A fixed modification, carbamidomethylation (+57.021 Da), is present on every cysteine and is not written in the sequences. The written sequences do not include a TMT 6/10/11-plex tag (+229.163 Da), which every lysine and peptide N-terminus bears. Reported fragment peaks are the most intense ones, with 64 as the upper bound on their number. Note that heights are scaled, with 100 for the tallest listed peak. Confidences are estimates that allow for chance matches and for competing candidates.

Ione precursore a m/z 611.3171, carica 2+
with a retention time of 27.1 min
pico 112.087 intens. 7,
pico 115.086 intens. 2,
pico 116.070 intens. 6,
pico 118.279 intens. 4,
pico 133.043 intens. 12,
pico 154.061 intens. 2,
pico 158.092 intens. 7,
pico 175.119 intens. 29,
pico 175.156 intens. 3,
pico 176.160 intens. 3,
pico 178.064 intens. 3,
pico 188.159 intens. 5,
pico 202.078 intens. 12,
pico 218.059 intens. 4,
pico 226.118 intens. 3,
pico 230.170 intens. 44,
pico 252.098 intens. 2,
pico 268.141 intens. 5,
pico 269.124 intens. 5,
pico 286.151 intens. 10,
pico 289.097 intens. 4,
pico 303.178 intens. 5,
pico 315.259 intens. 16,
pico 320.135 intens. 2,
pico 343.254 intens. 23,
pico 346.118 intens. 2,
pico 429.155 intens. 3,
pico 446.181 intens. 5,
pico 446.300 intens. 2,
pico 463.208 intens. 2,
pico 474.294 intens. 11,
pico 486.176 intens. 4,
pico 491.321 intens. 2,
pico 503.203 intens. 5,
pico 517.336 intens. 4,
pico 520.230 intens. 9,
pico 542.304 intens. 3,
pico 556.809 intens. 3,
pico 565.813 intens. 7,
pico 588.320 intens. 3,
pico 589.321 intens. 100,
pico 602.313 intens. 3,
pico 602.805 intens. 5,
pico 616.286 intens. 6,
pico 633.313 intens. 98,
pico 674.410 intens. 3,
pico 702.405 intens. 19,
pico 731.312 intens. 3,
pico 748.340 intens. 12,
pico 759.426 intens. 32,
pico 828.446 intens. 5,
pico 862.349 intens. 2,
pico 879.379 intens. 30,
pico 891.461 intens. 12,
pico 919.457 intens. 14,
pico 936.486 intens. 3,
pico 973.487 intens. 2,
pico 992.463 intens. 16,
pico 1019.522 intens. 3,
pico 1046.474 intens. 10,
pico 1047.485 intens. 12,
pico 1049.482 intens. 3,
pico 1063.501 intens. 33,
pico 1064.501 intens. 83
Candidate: LMDIGCQR
Reliability: firm, 99%
Other candidates: nothing close
Modified residues: only the fixed ones; Molecular formula: C47[13C]4H89N14[15N]O15S2; Calculated monoisotopic mass: 1220.6209 Da; Cleavages seen: 7 of 7; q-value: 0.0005; Order not shown by the fragments: none
Peak annotations:
pico 112.087 intens. 7 immonium R-NH3,
pico 115.086 intens. 2 ?,
pico 116.070 intens. 6 ?,
pico 118.279 intens. 4 ?,
pico 133.043 intens. 12 immonium C(cam),
pico 154.061 intens. 2 ?,
pico 158.092 intens. 7 y1-NH3,
pico 175.119 intens. 29 y1,
pico 175.156 intens. 3 ?,
pico 176.160 intens. 3 ?,
pico 178.064 intens. 3 ?,
pico 188.159 intens. 5 ?,
pico 202.078 intens. 12 ?,
pico 218.059 intens. 4 internal GC,
pico 226.118 intens. 3 ?,
pico 230.170 intens. 44 tag ion,
pico 252.098 intens. 2 ?,
pico 268.141 intens. 5 ?,
pico 269.124 intens. 5 ?,
pico 286.151 intens. 10 y2-NH3,
pico 289.097 intens. 4 internal CQ,
pico 303.178 intens. 5 y2,
pico 315.259 intens. 16 a1,
pico 320.135 intens. 2 ?,
pico 343.254 intens. 23 b1,
pico 346.118 intens. 2 internal GCQ,
pico 429.155 intens. 3 ?,
pico 446.181 intens. 5 y3-NH3,
pico 446.300 intens. 2 a2,
pico 463.208 intens. 2 y3,
pico 474.294 intens. 11 b2,
pico 486.176 intens. 4 ?,
pico 491.321 intens. 2 ?,
pico 503.203 intens. 5 y4-NH3,
pico 517.336 intens. 4 ?,
pico 520.230 intens. 9 y4,
pico 542.304 intens. 3 ?,
pico 556.809 intens. 3 ?,
pico 565.813 intens. 7 ?,
pico 588.320 intens. 3 ?,
pico 589.321 intens. 100 b3,
pico 602.313 intens. 3 p-H2O++,
pico 602.805 intens. 5 p-NH3++,
pico 616.286 intens. 6 y5-NH3,
pico 633.313 intens. 98 y5,
pico 674.410 intens. 3 a4,
pico 702.405 intens. 19 b4,
pico 731.312 intens. 3 y6-NH3,
pico 748.340 intens. 12 y6,
pico 759.426 intens. 32 b5,
pico 828.446 intens. 5 ?,
pico 862.349 intens. 2 y7-NH3,
pico 879.379 intens. 30 y7,
pico 891.461 intens. 12 a6,
pico 919.457 intens. 14 b6,
pico 936.486 intens. 3 ?,
pico 973.487 intens. 2 ?,
pico 992.463 intens. 16 ?,
pico 1019.522 intens. 3 ?,
pico 1046.474 intens. 10 ?,
pico 1047.485 intens. 12 ?,
pico 1049.482 intens. 3 ?,
pico 1063.501 intens. 33 ?,
pico 1064.501 intens. 83 ?

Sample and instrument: Biological source: Chryseobacterium sp. P567. Sample details: strain: WX1; material: cells; time: 24 h; medium: doxycycline degradation medium. Proteolytic enzyme: trypsin. Acquired on Orbitrap Exploris 480 with HCD.